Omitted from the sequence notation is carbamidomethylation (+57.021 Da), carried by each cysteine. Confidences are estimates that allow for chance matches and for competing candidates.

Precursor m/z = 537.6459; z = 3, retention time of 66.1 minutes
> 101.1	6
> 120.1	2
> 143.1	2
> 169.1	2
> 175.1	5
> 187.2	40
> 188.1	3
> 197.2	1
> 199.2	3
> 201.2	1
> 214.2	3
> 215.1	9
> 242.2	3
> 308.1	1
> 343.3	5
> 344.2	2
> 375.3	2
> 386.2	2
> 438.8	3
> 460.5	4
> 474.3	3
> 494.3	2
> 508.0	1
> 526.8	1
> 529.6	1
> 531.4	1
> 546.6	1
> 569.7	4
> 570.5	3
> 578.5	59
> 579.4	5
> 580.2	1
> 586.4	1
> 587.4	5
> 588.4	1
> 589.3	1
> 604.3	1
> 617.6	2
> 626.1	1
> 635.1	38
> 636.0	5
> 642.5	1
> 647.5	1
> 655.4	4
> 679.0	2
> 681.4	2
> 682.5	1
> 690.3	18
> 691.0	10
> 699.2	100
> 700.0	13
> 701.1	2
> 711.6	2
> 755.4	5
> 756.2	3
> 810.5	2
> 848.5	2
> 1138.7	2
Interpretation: TLQLPAREDLVSLR, 0.99
PTMs: none
Theoretical neutral mass: 1609.9152 Da
Mass error: +0.4 ppm
Explained intensity: 72%
Cleavages seen: 8 of 13
From protein: Uncharacterized protein (TGME49_209200, S8GUR6)
Precursor neutral mass: 1609.916 Da
Residues the ladder does not order: P5-D9, S12-L13
Ions assigned: 699.2 y12++, 578.5 y10++, 187.2 a2, 635.1 y11++, 690.3 y12-H2O++ or y12-NH3++, 215.1 b2, 587.4 y5, 755.4 y13++, 175.1 y1, 343.3 b3, 474.3 y4, 386.2 y10+++, 375.3 y3, 588.4 y5 isotope

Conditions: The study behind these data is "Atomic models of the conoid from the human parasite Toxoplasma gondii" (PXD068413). organism=Toxoplasma gondii. The proteins were cleaved with trypsin. Source instrument: Orbitrap Eclipse. Fragment tolerance: 0.5 m/z.